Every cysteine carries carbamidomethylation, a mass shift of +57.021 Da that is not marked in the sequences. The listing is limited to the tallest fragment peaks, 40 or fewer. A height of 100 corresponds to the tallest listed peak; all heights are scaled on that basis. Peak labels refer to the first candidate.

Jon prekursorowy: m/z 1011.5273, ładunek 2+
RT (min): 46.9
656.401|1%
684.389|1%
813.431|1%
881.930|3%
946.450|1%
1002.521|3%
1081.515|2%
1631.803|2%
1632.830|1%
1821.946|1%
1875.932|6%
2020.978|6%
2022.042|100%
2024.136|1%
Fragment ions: y9 = 1081.515 | y15 = 1821.946 | b6 = 684.389 | b7 = 813.431 | b14 = 1631.803 | b15 2+ = 881.930 | b16 = 1875.932 | y16-NH3 2+ = 946.450 | a6 = 656.401 | p-H2O 2+ = 1002.521 | p = 2022.042
Best hit: LSLEQIEKGGYEHFMLK - 0.90
Theoretical neutral mass: 2021.0292 Da | Mass error: +5.4 ppm | Explained intensity: 94% | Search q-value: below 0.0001 | Source protein: Glutamine--fructose-6-phosphate aminotransferase [isomerizing] (glmS, A0A3M7L8C3) | Position in protein: 245-261 | Taxon: Chryseobacterium nematophagum | Precursor neutral mass: 2021.040 Da

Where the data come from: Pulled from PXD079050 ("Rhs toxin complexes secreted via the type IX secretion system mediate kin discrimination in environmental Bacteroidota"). Species sampled: Chryseobacterium nematophagum. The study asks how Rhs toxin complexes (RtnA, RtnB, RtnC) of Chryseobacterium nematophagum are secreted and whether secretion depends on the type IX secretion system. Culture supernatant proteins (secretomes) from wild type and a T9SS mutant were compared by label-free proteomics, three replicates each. Proteins were subjected to digestion with trypsin. Recorded on timsTOF HT.